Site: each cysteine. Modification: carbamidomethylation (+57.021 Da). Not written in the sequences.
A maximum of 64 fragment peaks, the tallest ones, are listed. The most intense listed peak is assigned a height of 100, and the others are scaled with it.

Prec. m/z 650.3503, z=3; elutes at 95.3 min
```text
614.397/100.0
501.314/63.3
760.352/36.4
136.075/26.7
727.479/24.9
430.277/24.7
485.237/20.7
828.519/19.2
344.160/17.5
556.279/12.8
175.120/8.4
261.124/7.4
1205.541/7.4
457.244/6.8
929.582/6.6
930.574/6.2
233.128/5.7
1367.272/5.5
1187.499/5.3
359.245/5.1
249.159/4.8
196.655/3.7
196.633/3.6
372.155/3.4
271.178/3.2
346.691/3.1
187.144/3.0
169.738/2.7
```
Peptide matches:
1) EPYLAGEPYTTIIAAALR, 0.99
Modified residues: none; Molecular formula: C90H141N21O27; Theoretical neutral mass: 1948.0306 Da; Error: -0.8 ppm; Share of listed intensity explained: 84%; Backbone bonds with an ion: 9 of 17; From protein: alpha-glucosidase (SMACR_04391, A0A8S8ZR79); Location: 719-736; Neutral mass: 1948.029 Da; Order taken from the database: E1-E7, P8-Y9, A16-L17
Peak labels: {"136.08": "Imm-Y", "175.12": "y1", "233.13": "PY-CO internal", "261.12": "PY internal", "271.18": "y2-NH3", "359.25": "y3", "372.16": "b3-H2O", "430.28": "y4", "485.24": "b4-H2O", "501.31": "y5", "556.28": "b5-H2O", "614.40": "y6", "727.48": "y7", "760.35": "b7", "828.52": "y8", "929.58": "y9"}

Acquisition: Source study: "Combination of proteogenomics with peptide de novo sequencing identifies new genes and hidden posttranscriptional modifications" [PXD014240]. This one is from Sordaria macrospora. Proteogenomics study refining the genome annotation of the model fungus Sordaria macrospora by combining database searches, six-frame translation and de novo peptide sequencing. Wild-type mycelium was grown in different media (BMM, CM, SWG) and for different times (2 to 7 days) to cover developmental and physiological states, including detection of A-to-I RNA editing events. Sample conditions: strain: R19027 (wild type); genotype: wild type; genome: PRJNA391581; material: mycelium; time: 7 days; medium: BMM liquid medium; method: trypsin digestion, pH 8. The sample was digested using trypsin.